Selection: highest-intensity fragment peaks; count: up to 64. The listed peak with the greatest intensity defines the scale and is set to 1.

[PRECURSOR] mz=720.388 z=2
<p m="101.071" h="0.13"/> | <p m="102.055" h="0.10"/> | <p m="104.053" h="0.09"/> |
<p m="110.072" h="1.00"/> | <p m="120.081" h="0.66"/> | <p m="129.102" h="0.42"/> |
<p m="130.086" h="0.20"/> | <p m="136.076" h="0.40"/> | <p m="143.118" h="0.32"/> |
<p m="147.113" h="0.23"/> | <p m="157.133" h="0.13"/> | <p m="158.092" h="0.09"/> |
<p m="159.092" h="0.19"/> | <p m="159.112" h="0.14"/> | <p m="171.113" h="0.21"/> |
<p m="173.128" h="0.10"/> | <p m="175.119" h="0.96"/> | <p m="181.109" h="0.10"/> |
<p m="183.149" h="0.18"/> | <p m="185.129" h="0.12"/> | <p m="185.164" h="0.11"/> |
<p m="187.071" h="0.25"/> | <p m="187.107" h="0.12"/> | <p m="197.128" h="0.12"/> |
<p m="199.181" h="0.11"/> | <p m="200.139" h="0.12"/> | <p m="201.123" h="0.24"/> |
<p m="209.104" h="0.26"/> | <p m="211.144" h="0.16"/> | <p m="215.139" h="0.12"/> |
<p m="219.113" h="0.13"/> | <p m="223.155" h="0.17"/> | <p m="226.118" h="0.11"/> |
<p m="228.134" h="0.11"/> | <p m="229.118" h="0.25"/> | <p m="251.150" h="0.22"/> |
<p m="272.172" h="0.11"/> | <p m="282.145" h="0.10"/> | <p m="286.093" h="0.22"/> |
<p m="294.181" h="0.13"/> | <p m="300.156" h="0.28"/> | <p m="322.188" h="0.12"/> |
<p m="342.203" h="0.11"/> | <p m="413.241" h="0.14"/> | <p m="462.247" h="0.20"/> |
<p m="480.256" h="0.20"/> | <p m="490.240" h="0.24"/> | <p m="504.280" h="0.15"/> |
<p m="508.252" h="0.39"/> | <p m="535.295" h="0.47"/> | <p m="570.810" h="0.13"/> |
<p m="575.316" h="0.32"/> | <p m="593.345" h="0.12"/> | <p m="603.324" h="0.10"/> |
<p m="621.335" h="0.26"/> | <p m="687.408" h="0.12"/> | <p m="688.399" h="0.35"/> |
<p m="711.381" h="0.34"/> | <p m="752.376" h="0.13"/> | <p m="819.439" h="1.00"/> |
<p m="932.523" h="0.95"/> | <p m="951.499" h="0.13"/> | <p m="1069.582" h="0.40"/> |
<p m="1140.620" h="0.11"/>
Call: EGLAHLMLATLDR
Probability: 99%
Formula: C62H106N18O19S; Calculated monoisotopic mass: 1438.7602 Da; Bonds covered: 9 of 12; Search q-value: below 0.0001; Observed mass: 1438.761 Da; Order taken from the database: E1-G2, T10-D12
Fragment matches:
mz,ion
102.055,a1
104.053,Imm-M
110.072,Imm-H
143.118,internal GL-CO
157.133,internal LA-CO
158.092,y1-NH3
171.113,internal GL
175.119,y1
181.109,internal AH-CO
185.129,internal LA
187.071,b2
197.128,internal TL-H2O
201.123,internal LD-CO
209.104,internal AH
215.139,internal TL
223.155,internal HL-CO
229.118,internal LD
251.150,internal HL
282.145,b3-H2O
300.156,b3
322.188,internal LAH
480.256,a5
490.240,b5-H2O
504.280,y4
508.252,b5
535.295,y9^2
570.810,y10^2
575.316,y5
603.324,b6-H2O
621.335,b6
688.399,y6
711.381,precursor-H2O^2
752.376,b7
819.439,y7
932.523,y8
1069.582,y9
1140.620,y10

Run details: Protein digestion was performed with trypsin. Instrument: Q Exactive.